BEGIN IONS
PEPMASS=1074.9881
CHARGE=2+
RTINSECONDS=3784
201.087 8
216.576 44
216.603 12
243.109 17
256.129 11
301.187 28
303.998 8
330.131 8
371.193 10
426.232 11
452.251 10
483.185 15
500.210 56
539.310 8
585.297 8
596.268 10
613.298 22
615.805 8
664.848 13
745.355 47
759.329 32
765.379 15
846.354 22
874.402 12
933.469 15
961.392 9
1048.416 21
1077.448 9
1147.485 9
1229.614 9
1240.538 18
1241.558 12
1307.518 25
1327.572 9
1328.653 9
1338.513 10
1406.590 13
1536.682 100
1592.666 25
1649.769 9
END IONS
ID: NQQEIPSYLSDEPPEGSMK (90%)
Modified residues: none
Formula: C91H141N23O35S
Calculated mass: 2147.9681 Da
Mass error: -3.0 ppm
Intensity explained: 42%
Cleavages seen: 5 of 18
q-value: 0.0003
Measured neutral mass: 2147.962 Da
Residues the ladder does not order: N1-Q2, Q3-E4, P6-D11, P13-K19
Peak annotations: 243.11 (b2), 371.19 (internal QEI), 483.19 (b4-NH3), 500.21 (b4), 585.30 (a5), 596.27 (b5-NH3), 613.30 (b5), 745.36 (y7), 874.40 (y8), 1536.68 (y14), 1649.77 (y15)

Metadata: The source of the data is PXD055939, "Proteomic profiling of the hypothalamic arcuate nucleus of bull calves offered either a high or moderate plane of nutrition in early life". Organism of origin: Bos taurus. Conditions of this sample: material: hypothalamic arcuate nucleus. Peptides were generated by digestion with trypsin. Precursors were fragmented using HCD; instrument: Q Exactive HF.